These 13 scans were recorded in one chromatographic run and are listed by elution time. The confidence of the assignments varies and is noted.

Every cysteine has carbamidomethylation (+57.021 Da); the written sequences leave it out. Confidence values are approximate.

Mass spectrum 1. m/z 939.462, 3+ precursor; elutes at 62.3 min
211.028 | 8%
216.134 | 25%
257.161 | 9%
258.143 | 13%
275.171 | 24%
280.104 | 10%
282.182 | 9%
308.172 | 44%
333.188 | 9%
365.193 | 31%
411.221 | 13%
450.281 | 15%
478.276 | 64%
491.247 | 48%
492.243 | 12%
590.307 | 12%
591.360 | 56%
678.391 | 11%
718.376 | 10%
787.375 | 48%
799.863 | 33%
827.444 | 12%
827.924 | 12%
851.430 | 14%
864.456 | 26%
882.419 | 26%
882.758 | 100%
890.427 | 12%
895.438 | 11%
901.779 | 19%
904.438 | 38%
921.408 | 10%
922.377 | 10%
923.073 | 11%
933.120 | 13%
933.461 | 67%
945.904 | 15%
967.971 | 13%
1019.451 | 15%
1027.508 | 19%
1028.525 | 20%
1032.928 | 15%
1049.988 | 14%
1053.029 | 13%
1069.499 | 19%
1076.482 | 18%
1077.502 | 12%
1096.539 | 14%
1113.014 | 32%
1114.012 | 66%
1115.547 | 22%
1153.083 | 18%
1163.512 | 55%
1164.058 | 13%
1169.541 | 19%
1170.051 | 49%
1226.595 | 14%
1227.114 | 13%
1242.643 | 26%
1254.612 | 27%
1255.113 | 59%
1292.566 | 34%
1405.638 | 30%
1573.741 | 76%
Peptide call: LGHGLLSGEYSKPALESGDGEQVSEQK selected as M+1
Confidence: high
Identified fragments:
- int(SK), 216.134
- y2-H2O, 257.161
- y2-NH3, 258.143
- y2, 275.171
- int(PAL), 282.182
- b3, 308.172
- b4, 365.193
- int(PALE), 411.221
- a5, 450.281
- b5, 478.276
- y4, 491.247
- y5, 590.307
- b6, 591.360
- b7, 678.391
- y6, 718.376
- y15^2, 787.375
- y16^2, 851.430
- b9, 864.456
- y8, 904.438
- precursor-H2O^3, 933.120
- precursor-NH3^3, 933.461
- y18-NH3^2, 967.971
- y9, 1019.451
- b10, 1027.508
- y20^2, 1069.499
- y10, 1076.482
- b11-H2O, 1096.539
- y21^2, 1113.014
- y11, 1163.512
- y22^2, 1169.541
- y22^2 iso1, 1170.051
- b12, 1242.643
- y24^2, 1254.612
- y24^2 iso1, 1255.113
- y12, 1292.566
- y13, 1405.638
- y15, 1573.741

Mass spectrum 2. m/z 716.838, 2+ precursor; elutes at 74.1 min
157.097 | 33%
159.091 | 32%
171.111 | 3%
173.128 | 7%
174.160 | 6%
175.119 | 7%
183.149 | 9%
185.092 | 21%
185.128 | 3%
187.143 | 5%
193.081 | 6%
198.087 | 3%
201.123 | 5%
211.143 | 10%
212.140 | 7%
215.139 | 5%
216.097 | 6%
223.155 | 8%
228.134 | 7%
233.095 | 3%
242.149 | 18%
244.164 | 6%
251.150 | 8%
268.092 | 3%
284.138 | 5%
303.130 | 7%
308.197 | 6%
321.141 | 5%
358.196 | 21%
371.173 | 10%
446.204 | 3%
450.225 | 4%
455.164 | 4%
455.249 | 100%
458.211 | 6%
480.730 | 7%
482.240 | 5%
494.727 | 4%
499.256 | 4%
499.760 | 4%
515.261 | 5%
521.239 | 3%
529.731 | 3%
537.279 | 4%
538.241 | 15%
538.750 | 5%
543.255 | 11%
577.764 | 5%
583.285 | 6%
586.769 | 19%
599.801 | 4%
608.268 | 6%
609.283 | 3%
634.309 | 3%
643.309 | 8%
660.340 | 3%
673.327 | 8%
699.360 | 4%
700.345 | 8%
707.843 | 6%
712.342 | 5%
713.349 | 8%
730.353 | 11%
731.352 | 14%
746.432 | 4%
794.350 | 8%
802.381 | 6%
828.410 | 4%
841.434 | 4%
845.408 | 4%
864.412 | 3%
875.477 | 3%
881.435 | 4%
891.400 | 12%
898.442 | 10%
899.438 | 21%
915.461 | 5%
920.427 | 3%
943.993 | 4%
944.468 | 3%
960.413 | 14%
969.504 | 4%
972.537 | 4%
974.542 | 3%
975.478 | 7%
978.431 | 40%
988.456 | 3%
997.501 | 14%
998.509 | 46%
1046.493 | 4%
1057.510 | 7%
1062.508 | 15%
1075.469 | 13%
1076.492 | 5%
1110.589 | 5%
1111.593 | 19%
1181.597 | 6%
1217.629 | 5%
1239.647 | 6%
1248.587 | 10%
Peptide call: SPWSNKYDPPLE
Confidence: high
Identified fragments:
- a2, 157.097
- imm. W, 159.091
- int(PL-CO), 183.149
- b2, 185.092
- int(PL), 211.143
- int(PW), 284.138
- int(PPL), 308.197
- y3, 358.196
- b3, 371.173
- y4, 455.249
- b4, 458.211
- b9-NH3^2, 529.731
- b9^2, 538.241
- b10-H2O^2, 577.764
- b10^2, 586.769
- b11-H2O^2, 634.309
- b11^2, 643.309
- y11^2, 673.327
- b6, 700.345
- precursor-H2O^2, 707.843
- b7-H2O, 845.408
- b8-H2O, 960.413
- y8, 975.478
- b8, 978.431
- y9, 1062.508
- b9, 1075.469
- y10, 1248.587

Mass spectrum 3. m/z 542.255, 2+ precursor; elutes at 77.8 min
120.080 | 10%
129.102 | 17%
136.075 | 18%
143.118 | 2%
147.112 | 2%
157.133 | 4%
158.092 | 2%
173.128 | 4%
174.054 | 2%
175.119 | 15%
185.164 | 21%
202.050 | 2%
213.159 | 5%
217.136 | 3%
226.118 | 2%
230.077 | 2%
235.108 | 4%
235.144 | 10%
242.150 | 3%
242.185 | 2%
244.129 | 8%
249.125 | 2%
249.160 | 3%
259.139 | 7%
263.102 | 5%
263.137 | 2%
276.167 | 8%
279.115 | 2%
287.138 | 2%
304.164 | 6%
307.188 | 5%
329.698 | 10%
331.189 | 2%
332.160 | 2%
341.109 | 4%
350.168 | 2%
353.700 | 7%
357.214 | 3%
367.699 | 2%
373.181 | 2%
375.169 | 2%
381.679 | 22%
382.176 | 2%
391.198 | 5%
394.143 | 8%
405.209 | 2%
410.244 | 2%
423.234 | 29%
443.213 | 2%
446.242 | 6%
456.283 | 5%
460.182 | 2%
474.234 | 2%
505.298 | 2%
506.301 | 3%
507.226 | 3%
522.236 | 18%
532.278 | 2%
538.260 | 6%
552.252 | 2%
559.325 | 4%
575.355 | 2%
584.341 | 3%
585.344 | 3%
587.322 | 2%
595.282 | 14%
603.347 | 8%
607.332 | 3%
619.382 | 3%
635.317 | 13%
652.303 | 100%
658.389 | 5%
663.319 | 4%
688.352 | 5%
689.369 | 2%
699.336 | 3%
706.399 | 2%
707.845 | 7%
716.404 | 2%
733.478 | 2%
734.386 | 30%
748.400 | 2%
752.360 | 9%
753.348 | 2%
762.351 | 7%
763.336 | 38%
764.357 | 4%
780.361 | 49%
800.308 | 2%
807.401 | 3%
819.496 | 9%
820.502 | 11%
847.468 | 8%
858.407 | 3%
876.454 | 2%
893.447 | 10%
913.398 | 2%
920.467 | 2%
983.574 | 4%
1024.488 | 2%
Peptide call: W(diox)ISIM(ox)TER
Confidence: very low
Identified fragments:
- y1-NH3, 158.092
- y1, 175.119
- y2-NH3, 287.138
- y2, 304.164
- b2, 332.160
- a3, 391.198
- y3, 405.209
- b4, 532.278
- y4, 552.252
- y6, 752.360
- b6-H2O, 762.351
- b6, 780.361

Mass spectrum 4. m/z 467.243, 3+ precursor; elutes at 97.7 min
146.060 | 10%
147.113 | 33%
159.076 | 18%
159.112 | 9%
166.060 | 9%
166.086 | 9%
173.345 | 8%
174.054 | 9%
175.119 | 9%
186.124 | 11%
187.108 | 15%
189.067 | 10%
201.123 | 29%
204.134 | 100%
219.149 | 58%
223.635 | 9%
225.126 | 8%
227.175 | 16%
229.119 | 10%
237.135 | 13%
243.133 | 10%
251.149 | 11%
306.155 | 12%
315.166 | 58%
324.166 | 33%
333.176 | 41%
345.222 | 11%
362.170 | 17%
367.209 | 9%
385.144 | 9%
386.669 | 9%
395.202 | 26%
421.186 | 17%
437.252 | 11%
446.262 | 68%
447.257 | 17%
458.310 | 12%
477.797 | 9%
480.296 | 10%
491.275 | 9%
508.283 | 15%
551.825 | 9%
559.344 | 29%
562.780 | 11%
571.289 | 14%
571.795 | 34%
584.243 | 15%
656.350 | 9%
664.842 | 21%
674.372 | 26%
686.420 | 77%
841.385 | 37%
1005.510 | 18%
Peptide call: ASVHLW(diox)DLLEGK
Confidence: fairly high
Identified fragments:
- y1, 147.113
- b2, 159.076
- y2-H2O, 186.124
- y2-NH3, 187.108
- int(DL-CO), 201.123
- y2, 204.134
- y4^2, 223.635
- int(LL), 227.175
- int(DL), 229.119
- int(VH), 237.135
- int(LE), 243.133
- int(HL), 251.149
- int(SVH-H2O), 306.155
- y3-H2O, 315.166
- int(SVH), 324.166
- y3, 333.176
- a4, 367.209
- b4, 395.202
- int(SVHL), 437.252
- y4, 446.262
- a5, 480.296
- b5, 508.283
- y5, 559.344
- y9^2, 571.795
- int(HLW(diox)D), 584.243
- y11^2, 664.842
- y6, 674.372
- b7, 841.385

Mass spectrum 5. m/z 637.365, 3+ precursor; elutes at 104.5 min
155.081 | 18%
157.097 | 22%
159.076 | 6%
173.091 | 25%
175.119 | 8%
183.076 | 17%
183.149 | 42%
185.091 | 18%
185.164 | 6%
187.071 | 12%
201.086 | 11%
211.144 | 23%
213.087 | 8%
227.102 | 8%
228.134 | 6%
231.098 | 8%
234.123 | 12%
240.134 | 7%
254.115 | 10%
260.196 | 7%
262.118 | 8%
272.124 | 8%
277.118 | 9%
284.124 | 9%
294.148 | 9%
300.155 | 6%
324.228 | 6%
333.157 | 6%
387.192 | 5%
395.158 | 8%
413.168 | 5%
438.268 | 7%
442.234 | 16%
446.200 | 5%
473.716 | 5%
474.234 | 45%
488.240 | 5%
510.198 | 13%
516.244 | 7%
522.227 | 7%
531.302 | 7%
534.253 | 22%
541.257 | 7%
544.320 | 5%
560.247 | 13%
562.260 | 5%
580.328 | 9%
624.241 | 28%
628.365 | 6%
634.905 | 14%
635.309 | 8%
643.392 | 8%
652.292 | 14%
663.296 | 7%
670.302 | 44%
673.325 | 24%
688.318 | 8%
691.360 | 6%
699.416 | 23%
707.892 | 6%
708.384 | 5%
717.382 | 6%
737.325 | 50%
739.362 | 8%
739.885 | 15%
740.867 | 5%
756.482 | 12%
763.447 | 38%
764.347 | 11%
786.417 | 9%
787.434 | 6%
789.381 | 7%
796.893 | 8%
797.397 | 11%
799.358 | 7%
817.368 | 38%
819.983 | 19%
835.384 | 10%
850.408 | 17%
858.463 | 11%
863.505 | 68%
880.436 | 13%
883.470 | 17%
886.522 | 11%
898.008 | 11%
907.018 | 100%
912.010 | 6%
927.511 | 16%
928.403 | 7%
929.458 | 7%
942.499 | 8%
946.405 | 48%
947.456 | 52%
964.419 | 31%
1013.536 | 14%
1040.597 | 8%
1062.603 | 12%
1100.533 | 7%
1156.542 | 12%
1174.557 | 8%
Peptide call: PSSLQELLRPTFPGVIR
Confidence: high
Identified fragments:
- a2, 157.097
- y1, 175.119
- b2, 185.091
- b3-H2O, 254.115
- b3, 272.124
- y12^2, 699.416
- y13^2, 763.447
- y14^2, 819.983
- y15^2, 863.505
- y8, 886.522
- y16-H2O^2, 898.008
- y16^2, 907.018

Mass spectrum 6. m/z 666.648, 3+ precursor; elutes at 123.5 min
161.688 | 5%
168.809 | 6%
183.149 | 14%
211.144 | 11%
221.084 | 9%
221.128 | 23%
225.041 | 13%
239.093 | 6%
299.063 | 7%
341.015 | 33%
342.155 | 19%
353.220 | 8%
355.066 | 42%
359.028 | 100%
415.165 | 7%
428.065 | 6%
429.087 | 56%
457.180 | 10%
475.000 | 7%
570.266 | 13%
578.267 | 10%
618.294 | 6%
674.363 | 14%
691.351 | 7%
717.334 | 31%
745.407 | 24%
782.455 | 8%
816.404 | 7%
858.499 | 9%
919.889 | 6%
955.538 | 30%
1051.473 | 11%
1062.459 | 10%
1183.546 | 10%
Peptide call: TKYDVDTLDMVFLDHW
Confidence: fairly high
Identified fragments:
- y2, 342.155
- y3, 457.180
- y4, 570.266
- y5, 717.334
- y6, 816.404
- y8, 1062.459

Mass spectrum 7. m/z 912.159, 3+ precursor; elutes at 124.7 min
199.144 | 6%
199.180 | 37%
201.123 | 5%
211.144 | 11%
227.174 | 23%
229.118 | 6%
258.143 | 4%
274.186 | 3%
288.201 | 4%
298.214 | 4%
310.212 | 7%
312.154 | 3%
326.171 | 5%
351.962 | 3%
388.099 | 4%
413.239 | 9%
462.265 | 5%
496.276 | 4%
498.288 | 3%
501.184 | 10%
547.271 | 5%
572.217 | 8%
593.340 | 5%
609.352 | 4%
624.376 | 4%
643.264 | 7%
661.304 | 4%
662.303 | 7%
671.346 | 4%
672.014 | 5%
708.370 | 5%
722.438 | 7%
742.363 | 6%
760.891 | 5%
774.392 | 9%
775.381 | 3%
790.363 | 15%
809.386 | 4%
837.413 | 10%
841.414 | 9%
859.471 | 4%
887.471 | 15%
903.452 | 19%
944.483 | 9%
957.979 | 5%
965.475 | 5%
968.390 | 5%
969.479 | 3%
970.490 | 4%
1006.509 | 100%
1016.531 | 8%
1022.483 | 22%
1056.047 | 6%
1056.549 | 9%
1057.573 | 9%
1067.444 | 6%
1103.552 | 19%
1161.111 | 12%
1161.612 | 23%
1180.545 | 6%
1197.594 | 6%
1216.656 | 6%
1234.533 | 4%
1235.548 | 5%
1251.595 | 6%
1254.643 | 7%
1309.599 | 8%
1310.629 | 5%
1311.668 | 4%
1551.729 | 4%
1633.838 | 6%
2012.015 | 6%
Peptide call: LLADPLVPPQLTIKDFYMTDSISR selected as M+1
Confidence: fairly high
Identified fragments:
- a2, 199.180
- b2, 227.174
- b3, 298.214
- int(PLV), 310.212
- int(DPL), 326.171
- b4, 413.239
- y4, 462.265
- y6-NH3, 661.304
- y6-NH3 iso1, 662.303
- b7, 722.438
- y7, 809.386
- y16^2, 957.979
- y17^2, 1006.509
- y18^2, 1056.047
- y18^2 iso1, 1056.549
- y20^2, 1161.111
- y20^2 iso1, 1161.612
- y10, 1234.533
- y17, 2012.015

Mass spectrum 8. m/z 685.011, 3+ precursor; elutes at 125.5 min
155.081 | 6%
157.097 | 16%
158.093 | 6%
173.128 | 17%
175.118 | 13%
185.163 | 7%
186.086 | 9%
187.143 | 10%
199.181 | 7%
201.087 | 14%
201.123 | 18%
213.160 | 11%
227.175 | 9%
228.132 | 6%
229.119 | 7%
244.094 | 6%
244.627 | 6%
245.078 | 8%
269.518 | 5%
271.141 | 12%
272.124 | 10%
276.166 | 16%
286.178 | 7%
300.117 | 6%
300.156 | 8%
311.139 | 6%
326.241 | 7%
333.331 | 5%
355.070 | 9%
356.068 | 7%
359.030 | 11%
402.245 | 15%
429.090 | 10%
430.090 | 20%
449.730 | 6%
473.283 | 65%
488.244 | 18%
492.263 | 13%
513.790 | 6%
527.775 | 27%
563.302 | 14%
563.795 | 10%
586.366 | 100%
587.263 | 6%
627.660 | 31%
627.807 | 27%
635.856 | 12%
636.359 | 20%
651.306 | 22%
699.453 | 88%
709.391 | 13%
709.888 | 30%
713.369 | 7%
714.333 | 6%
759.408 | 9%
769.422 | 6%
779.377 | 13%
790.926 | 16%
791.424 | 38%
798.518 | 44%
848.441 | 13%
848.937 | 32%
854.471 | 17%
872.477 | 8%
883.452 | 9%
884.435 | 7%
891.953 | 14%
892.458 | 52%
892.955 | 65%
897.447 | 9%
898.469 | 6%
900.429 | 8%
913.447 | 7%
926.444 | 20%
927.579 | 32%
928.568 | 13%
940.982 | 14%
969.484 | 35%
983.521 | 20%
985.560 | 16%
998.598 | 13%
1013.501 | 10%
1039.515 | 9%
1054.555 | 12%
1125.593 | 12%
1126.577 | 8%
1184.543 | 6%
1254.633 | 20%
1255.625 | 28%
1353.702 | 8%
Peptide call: SLVDLQDELLFQYPDTR selected as M+1
Confidence: fairly high
Identified fragments:
- y1-NH3, 158.093
- a2, 173.128
- y1, 175.118
- b2, 201.123
- y4^2, 244.627
- y2, 276.166
- y4, 488.244
- y5, 651.306
- y6, 779.377
- b8, 900.429
- y7, 926.444
- b9, 1013.501
- y8, 1039.515

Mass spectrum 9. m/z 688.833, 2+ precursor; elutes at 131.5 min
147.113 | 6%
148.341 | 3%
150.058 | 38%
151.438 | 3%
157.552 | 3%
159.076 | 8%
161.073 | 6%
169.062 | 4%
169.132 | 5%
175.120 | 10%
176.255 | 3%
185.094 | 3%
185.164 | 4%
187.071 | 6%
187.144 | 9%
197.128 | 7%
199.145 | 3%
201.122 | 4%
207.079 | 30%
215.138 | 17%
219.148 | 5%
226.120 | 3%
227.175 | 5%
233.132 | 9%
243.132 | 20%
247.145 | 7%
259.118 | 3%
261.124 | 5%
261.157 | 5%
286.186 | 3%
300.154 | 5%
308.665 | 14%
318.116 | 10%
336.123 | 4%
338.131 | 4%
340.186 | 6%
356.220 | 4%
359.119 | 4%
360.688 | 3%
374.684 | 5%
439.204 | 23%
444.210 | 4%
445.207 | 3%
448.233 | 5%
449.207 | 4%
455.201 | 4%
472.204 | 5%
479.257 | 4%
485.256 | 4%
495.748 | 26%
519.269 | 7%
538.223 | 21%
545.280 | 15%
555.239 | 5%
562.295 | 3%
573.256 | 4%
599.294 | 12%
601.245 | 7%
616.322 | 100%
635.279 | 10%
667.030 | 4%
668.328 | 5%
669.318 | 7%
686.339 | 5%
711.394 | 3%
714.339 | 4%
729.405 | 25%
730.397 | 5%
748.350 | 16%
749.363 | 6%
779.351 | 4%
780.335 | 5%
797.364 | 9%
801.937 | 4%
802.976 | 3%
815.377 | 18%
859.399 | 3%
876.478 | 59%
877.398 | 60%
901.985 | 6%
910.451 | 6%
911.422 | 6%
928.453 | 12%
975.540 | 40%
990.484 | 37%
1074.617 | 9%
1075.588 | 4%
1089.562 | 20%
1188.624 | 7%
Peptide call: TLNDELEIIEGM
Confidence: high
Identified fragments:
- y1, 150.058
- a2, 187.144
- b2-H2O, 197.128
- y2, 207.079
- b2, 215.138
- int(IEG), 300.154
- y3-H2O, 318.116
- y3, 336.123
- int(LEI), 356.220
- int(NDE), 359.119
- b4, 444.210
- y4, 449.207
- int(LNDE), 472.204
- b5-H2O, 555.239
- y5, 562.295
- b5, 573.256
- b6-H2O, 668.328
- b6-NH3, 669.318
- b6, 686.339
- b7-H2O, 797.364
- b7, 815.377
- b8-H2O, 910.451
- b8-NH3, 911.422
- b8, 928.453

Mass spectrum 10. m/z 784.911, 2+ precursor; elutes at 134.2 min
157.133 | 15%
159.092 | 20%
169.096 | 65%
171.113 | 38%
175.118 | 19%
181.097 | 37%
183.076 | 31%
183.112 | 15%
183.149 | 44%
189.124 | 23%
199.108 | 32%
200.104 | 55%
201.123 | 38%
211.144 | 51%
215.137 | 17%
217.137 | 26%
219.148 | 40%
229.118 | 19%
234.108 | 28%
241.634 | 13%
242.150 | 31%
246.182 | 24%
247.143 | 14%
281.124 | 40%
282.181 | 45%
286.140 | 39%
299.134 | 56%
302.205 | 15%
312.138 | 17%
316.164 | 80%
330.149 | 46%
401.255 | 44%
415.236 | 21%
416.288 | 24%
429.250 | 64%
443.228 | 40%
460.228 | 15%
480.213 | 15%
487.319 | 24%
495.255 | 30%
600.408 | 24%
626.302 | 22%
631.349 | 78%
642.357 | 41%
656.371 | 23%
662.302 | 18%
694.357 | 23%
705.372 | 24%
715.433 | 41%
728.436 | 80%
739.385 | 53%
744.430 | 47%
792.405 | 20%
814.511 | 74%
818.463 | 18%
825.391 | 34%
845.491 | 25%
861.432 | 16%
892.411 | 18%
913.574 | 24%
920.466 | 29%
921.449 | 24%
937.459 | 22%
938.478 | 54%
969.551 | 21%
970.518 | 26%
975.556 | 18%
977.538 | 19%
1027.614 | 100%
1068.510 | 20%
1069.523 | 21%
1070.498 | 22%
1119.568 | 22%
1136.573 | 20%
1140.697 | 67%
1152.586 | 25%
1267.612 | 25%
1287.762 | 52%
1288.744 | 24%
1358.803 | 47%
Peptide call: AQPSNPVMLPTMIGL
Confidence: high
Identified fragments:
- y2-H2O, 171.113
- b2-NH3, 183.076
- y2, 189.124
- b2, 200.104
- y3, 302.205
- y4-H2O, 415.236
- b5-H2O, 480.213
- y6, 631.349
- b7, 694.357
- y7, 744.430
- b8, 825.391
- b9-H2O, 920.466
- b9-NH3, 921.449
- b9, 938.478
- b11-NH3, 1119.568
- b11, 1136.573
- b12, 1267.612

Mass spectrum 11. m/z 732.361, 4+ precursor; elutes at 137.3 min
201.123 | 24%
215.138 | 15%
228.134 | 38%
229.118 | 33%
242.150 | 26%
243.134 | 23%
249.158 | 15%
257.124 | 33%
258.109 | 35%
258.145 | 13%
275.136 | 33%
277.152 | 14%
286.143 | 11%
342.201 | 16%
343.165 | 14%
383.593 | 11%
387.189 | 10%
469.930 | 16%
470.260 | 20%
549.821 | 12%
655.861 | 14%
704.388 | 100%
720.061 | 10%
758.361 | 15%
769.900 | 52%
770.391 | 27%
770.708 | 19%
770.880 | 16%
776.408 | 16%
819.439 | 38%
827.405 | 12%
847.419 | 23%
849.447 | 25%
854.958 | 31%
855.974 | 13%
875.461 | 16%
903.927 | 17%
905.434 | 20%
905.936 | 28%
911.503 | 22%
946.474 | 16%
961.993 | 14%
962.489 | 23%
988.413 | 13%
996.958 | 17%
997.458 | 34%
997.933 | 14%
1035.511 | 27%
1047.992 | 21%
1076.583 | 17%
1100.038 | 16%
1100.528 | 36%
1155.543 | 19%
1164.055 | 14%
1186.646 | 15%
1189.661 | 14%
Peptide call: SAVELVQEFLNDLNKLDEFDDSTRK selected as M+1
Confidence: medium
Next best: SAVELVQ(deam)EFLNDLNKLDEFDDSTRK, very low; SAVELVQEFLN(deam)DLNKLDEFDDSTRK, very low
Either deamidation, or the instrument picked a heavier isotope.
Identified fragments for the leading candidate:
- b3, 258.145
- b4, 387.189
- y15^2, 905.434
- y15^2 iso1, 905.936
- y8, 997.458
- y17^2, 1035.511
- y18^2, 1100.038
- y19-NH3^2, 1155.543
- y19^2, 1164.055

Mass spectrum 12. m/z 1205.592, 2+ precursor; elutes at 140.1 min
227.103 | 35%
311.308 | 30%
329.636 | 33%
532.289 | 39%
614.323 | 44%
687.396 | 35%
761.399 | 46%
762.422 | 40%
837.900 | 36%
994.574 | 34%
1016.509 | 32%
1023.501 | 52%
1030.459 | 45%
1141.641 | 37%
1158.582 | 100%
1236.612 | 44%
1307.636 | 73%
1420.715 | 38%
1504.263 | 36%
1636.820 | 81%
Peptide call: EMALNTLSEIANVFDFPDLNR selected as M+1
Confidence: fairly high
Identified fragments:
- y5, 614.323
- y6, 761.399
- y8, 1023.501
- y10, 1236.612
- y11, 1307.636
- y12, 1420.715
- y14, 1636.820

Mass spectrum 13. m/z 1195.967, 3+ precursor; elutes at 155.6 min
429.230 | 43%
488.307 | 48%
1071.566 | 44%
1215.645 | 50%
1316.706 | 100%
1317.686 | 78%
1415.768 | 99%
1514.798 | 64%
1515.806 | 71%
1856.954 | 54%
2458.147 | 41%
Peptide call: SVLELGSGTGAVGLMAATLGADVVVTDLEELQDLLK selected as M+1
Confidence: low
Identified fragments:
- b4, 429.230
- y4, 488.307
- b12, 1071.566
- y10, 1215.645
- y11, 1316.706
- y12, 1415.768
- b17, 1514.798
- b17 iso1, 1515.806
- b21, 1856.954

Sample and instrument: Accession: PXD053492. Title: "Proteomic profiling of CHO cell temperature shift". The sample is from Cricetulus griseus. Experimental condition: strain: CHO-K1 (monoclonal antibody producing); material: cells; medium: SFM-II; treatment: temperature shift to 31 °C. The digest was prepared with trypsin. Data were collected with HCD fragmentation on Orbitrap Eclipse.